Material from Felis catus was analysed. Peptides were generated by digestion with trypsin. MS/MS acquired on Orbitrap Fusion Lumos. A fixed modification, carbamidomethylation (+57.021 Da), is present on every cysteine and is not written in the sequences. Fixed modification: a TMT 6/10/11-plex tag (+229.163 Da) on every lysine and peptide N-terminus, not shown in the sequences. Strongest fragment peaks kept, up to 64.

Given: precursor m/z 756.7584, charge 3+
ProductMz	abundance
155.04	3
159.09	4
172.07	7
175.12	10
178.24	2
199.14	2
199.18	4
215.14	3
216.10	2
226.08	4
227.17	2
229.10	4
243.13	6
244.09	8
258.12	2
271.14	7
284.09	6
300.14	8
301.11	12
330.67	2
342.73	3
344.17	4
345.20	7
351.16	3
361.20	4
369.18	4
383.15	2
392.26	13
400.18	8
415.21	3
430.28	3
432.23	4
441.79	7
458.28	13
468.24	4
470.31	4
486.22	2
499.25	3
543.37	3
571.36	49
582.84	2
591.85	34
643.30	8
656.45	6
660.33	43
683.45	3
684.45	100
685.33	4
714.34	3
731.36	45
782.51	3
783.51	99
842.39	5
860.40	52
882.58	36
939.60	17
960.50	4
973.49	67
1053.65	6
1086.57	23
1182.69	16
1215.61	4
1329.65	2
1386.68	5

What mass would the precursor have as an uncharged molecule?
That works out to 2267.253 Da: (m/z − 1.00728) × 3.

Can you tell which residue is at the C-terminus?
Arginine, symbol R.

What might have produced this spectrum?
DILIVVGNEIIEAPMAWR
Reliability: very strong

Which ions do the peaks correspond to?
159.09 W immonium; 172.07 int. GN; 175.12 y1; 199.14 int. VV; 199.18 int. IL-CO; 215.14 int. EI-CO; 216.10 int. NE-CO; 226.08 int. NE-H2O; 227.17 int. IL; 229.10 int. PM; 243.13 int. EI; 244.09 int. NE; 258.12 int. AW; 271.14 int. VGN; 300.14 int. APM; 301.11 int. GNE; 330.67 y5++; 344.17 y2-NH3; 345.20 b1; 361.20 y2; 400.18 int. VGNE; 415.21 y3-NH3; 430.28 a2; 432.23 y3; 458.28 b2; 486.22 int. PMAW; 543.37 a3; 571.36 b3; 643.30 y5-NH3; 656.45 a4; 660.33 y5; 684.45 b4; 685.33 y12-NH3++; 714.34 y6-NH3; 731.36 y6; 783.51 b5; 842.39 y7-H2O; 860.40 y7; 882.58 b6; 939.60 b7; 973.49 y8; 1053.65 b8; 1086.57 y9; 1182.69 b9; 1215.61 y10; 1329.65 y11; 1386.68 y12

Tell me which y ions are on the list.
y1, y2, y3, y5, y6, y7, y8, y9, y10, y11 and y12.

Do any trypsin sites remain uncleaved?
Missed sites: 0.

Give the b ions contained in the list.
b1, b2, b3, b4, b5, b6, b7, b8 and b9.

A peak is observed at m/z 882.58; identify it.
The ion b6 gives the peak at m/z 882.58; it corresponds to the first 6 residues (DILIVV), charge 1+.